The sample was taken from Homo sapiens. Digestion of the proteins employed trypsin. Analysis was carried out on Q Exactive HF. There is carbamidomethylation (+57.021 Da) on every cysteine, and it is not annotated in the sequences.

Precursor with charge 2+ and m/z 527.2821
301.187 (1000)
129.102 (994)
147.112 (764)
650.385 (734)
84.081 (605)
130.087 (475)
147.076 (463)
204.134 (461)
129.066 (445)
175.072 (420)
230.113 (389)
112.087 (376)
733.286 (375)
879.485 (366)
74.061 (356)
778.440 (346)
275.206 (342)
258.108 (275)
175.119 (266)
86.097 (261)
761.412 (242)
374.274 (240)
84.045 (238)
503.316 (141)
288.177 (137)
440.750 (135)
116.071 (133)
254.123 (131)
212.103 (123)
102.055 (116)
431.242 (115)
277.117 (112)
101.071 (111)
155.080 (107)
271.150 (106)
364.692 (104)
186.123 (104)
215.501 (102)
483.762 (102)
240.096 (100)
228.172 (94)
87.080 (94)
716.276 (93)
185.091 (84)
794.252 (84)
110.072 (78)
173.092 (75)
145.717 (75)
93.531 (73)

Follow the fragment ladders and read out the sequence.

At charge 2+, a precursor m/z of 527.2821 gives a neutral mass of 1052.550 Da.

y-ion series, C-terminus onward, starting at 19.018 (water plus a proton):
y1 147.112: +128.094 = K
y2 275.206: +128.094 = K
y3 374.274: +99.068 = V
y4 503.316: +129.042 = E
y5 650.385: +147.069 = F
y6 778.440: +128.055 = Q
y7 879.485: +101.045 = T
From the last y ion to the intact peptide (MH+): 174.07 = a mass that would fit S + S

Putting the steps together: (174.07 Da)TQFEVKK. This is not a full sequence.

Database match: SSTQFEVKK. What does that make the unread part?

- SS: calculated 174.064, observed 174.07
Its calculated mass is 1052.550 Da, and the precursor gives 1052.550.

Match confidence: 0.99
Interpreted peaks:
y(1)	147.112
y(2)	275.206
y(3)	374.274
y(4)	503.316
y(5)	650.385
y(6)	778.440
y(7)	879.485
y(8)^2	483.762
b(2)	175.072
y(1)-18	129.102
y(1)-17	130.087
y(6)-17	761.412
y(7)-18^2	431.242
b(3)-18	258.108
a(2)	147.076
imm(T)	74.061
imm(E-18)	84.045
imm(K-17)	84.081
imm(Q)	101.071
imm(E)	102.055